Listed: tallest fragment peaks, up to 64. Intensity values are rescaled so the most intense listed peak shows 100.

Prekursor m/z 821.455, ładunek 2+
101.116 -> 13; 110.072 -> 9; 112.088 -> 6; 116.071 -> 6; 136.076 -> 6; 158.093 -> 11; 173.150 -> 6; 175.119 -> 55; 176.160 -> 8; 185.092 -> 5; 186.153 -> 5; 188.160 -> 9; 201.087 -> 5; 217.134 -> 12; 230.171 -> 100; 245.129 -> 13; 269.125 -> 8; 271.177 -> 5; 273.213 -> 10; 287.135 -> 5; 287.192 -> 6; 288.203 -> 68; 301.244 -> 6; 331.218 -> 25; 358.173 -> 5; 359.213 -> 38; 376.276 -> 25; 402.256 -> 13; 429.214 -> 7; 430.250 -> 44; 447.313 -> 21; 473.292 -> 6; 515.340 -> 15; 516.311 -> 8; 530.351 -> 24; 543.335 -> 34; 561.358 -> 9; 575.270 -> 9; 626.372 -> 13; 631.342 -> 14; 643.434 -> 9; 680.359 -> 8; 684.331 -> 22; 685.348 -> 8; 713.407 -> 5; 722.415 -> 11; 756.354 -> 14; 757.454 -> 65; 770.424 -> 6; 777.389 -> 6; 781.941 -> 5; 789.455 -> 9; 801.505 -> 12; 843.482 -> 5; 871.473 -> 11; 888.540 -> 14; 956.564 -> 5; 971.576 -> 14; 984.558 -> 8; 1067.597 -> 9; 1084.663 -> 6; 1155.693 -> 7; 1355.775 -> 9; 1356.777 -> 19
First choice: (+229.16)-EALM(+15.99)SGTLM(+15.99)AK(+229.16), 0.99
Mods: a TMT 6/10/11-plex tag on the N-terminus, oxidation on M4, oxidation on M9 and a TMT 6/10/11-plex tag on K11 | Molecular formula: C64[13C]8H126N14[15N]2O22S2 | Share of listed intensity explained: 44% | Source protein: PGC-1 and ERR-induced regulator in muscle protein 1 (Perm1, Q149B8) | Taxon: Mus musculus | Measured neutral mass: 1640.895 Da
Fragment ions:
230.171,cleaved tag
331.218,a(1)
359.213,b(1)
376.276,y(1)
402.256,a(2)
430.250,b(2)
447.313,y(2)
515.340,a(3)
530.351,y(3)-CH4SO
543.335,b(3)
626.372,b(4)-CH4SO
643.434,y(4)-CH4SO
713.407,b(5)-CH4SO
770.424,b(6)-CH4SO
789.455,p-CH4SO^2
801.505,y(6)-CH4SO
871.473,b(7)-CH4SO
888.540,y(7)-CH4SO
984.558,b(8)-CH4SO

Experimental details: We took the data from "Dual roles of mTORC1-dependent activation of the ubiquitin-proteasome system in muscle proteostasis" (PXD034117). Species sampled: Mus musculus. Protease for the digest: trypsin. The mass spectrometer used for acquisition was Q Exactive HF.